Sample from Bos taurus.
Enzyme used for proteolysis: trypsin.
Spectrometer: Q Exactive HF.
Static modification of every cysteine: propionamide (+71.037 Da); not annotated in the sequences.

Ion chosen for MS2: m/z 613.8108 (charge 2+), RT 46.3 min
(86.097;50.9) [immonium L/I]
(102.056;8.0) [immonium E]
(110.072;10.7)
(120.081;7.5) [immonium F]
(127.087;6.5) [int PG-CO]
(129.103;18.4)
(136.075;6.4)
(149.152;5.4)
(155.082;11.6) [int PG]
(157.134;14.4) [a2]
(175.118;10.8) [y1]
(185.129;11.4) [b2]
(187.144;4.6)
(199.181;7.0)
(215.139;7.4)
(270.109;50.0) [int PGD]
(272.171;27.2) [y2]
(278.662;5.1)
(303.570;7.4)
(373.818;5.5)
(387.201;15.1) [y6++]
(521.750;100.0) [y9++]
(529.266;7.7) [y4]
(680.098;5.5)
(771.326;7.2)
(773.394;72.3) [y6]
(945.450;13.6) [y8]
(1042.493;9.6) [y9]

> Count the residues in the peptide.
It has 11 residues.

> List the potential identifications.
LAPGDPFQEPR
ID confidence: firm
Also possible: none